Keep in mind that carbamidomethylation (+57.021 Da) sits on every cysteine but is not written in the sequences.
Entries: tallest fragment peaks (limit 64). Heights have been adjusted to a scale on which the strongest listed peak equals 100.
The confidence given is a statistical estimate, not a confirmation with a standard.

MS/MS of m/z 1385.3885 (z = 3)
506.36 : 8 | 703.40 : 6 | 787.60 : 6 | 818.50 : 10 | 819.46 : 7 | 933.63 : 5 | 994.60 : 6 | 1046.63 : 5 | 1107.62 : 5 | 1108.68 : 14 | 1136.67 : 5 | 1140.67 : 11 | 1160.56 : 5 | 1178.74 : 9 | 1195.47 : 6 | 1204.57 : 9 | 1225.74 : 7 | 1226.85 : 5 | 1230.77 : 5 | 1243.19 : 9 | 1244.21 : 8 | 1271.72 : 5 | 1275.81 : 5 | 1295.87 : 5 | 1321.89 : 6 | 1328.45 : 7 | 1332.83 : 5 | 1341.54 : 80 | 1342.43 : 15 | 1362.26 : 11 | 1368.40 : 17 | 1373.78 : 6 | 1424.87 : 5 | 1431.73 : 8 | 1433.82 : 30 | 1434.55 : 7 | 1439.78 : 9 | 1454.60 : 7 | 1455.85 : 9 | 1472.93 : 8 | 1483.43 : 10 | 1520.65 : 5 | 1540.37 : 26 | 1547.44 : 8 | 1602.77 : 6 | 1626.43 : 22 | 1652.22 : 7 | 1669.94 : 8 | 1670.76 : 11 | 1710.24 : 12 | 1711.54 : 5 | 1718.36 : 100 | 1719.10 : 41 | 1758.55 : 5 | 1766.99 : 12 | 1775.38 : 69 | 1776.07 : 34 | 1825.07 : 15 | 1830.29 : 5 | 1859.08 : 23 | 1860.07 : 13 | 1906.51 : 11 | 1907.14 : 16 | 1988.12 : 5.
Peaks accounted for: 1160.56 is y10, 1988.12 is y18, 994.60 is y18^2, 1136.67 is y21^2, 1341.54 is y25^2, 1433.82 is y27^2, 1483.43 is y28^2, 1540.37 is y29^2, 1626.43 is y31^2, 1669.94 is y32^2, 1718.36 is y33^2, 1775.38 is y34^2, 1825.07 is y35^2, 1906.51 is y36^2, 506.36 is b4, 1472.93 is b14, 1332.83 is y25-18^2, 1368.40 is y26-18^2, 1424.87 is y27-18^2, 1454.60 is b14-18, 1455.85 is b14-17, 1373.78 is a13
What it could be: {"QTIYVNPSGDNVIAPVLTGNLKPNTDSNALIDQQDTSIK": "90%"}
Mods: none
Molecular formula: C179H293N49O64
Theoretical neutral mass: 4153.1179 Da
Error: +6.2 ppm
Bond coverage: 13 of 38
Species: Staphylococcus aureus
Precursor neutral mass: 4153.144 Da
Residues the ladder does not order: Q1-I3, G9-D10, I13-A14, P15-T18, G19-L21, K22-A29, L30-K39

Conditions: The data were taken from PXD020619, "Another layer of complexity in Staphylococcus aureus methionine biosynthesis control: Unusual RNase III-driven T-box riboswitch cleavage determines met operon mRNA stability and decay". Species: Staphylococcus aureus subsp. aureus str. Newman. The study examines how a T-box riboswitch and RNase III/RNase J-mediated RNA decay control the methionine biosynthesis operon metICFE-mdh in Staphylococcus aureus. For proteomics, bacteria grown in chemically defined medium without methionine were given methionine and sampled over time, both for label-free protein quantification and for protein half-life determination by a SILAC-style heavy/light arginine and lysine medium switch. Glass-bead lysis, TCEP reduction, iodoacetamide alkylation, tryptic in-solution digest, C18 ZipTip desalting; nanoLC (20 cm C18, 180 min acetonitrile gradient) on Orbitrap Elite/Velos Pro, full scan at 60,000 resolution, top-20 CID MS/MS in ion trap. Proteins were subjected to digestion with trypsin. The data were collected using CID fragmentation. MS2 resolution: low (0.5 m/z tolerance).